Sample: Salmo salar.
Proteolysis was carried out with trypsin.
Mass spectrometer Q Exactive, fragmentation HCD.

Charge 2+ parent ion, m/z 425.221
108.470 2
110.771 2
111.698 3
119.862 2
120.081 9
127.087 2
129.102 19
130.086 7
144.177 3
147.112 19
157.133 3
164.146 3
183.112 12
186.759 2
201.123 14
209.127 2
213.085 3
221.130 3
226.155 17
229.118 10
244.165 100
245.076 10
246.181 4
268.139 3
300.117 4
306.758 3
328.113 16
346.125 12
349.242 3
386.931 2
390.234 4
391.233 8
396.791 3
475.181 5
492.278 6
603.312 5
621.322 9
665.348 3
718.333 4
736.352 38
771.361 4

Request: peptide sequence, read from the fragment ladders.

For the precursor at m/z 425.221 in charge state 2+, the neutral mass is 848.427 Da.

y ions, from the C-terminus, starting at water plus a proton (19.018):
y1 147.112: +128.094 = K
y2 244.165: +97.053 = P
y3 391.233: +147.068 = F
y4 492.278: +101.045 = T
y5 621.322: +129.044 = E
y6 736.352: +115.030 = D
Spacing between the final y ion and MH+: 113.08 = L/I

Result: IDETFPK, 848.428 Da (calculated). Note that the steps do not separate L from I.

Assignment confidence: near certain, 99%
Interpreted peaks: immonium F at 120.081, y1-H2O at 129.102, y1-NH3 at 130.086, y1 at 147.112, a2 at 201.123, y2-H2O at 226.155, b2 at 229.118, y2 at 244.165, DE internal at 245.076, DET-H2O internal at 328.113, DET internal at 346.125, y3 at 391.233, y4 at 492.278, y5-H2O at 603.312, y5 at 621.322, y6-H2O at 718.333, y6 at 736.352